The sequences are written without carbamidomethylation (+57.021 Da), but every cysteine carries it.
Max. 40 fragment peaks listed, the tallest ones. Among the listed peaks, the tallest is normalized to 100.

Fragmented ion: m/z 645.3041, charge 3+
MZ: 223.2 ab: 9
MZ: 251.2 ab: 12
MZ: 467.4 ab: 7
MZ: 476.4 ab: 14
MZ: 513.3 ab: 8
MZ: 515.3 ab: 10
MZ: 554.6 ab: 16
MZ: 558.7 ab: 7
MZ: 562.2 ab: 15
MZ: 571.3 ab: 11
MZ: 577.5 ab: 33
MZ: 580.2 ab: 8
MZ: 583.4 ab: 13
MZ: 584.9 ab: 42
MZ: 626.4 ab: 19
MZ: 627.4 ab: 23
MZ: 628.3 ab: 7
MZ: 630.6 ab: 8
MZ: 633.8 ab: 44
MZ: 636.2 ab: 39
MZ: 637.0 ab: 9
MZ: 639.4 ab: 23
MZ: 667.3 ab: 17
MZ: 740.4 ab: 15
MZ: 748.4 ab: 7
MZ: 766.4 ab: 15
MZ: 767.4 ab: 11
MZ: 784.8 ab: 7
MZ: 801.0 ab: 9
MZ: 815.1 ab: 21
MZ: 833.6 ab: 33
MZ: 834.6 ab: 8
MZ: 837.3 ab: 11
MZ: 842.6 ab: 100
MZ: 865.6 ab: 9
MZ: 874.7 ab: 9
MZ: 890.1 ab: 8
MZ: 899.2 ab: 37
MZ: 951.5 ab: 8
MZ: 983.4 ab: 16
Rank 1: HIDFLNQDNAVSHHTW (0.99)
Modified residues: none
Chemical formula: C86H120N26O26
Calculated mass: 1932.8867 Da
Mass error: +1.9 ppm
Bonds covered: 13 of 15
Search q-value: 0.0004
From protein: Protein-glutamine gamma-glutamyltransferase 4 (TGM4, P49221)
Species: Homo sapiens
Measured neutral mass: 1932.890 Da
Fragment ions: a2 (223.2); b2 (251.2); y8-H2O(2+) (467.4); y8(2+) (476.4); b4 (513.3); y4-H2O or y14(3+) (562.2); b15(3+) (577.5); y4 (580.2); b10(2+) (584.9); b5 (626.4); precursor-H2O(3+) (639.4); y5 (667.3); b6 (740.4); y6-H2O (748.4); y6 (766.4); y13(2+) (784.8); b14(2+) (815.1); y7 (837.3); y14(2+) (842.6); b15(2+) (865.6); y15-H2O(2+) (890.1); y15(2+) (899.2); y8 (951.5); b8 (983.4)

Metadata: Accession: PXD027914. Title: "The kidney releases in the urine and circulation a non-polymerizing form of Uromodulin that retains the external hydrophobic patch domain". Species of origin: Homo sapiens. Conditions of this sample: method: Orbitrap Fusion Lumos, chymotrypsin digest, CID. Proteins were subjected to digestion with chymotrypsin. Fragmented using CID. Fragment tolerance: 0.5 m/z.